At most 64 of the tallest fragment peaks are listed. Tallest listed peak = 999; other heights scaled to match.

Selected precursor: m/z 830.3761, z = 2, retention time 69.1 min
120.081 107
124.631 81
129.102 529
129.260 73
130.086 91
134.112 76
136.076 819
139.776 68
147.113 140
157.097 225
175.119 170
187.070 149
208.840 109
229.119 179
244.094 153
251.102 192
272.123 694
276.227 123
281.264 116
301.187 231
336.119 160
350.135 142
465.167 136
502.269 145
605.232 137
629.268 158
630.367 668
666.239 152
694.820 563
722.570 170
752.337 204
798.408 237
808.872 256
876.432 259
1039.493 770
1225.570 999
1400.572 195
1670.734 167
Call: (carb)-IDYGEYMDKNNVR, 99%
Modifications: carbamylation on the N-terminus | Cleavages seen: 8 of 12 | Precursor neutral mass: 1658.738 Da | Order not shown by the fragments: G4-E5, M7-D8, N10-V12
Identified fragments:
y10: 1225.57
imm(Y): 136.08
y8: 1039.49
b2: 272.12
y5: 630.37
y11²⁺: 694.82
a1: 129.10
y7: 876.43
b1: 157.10
y12²⁺: 752.34
y1: 175.12
DYG internal: 336.12
GE internal: 187.07
y4: 502.27
YGE internal: 350.14

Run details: Sample source (organism): Homo sapiens. Conditions of this sample: material: cultured cells; fraction: HILIC fraction 13. Protein digestion was performed with trypsin. Dissociation method: HCD.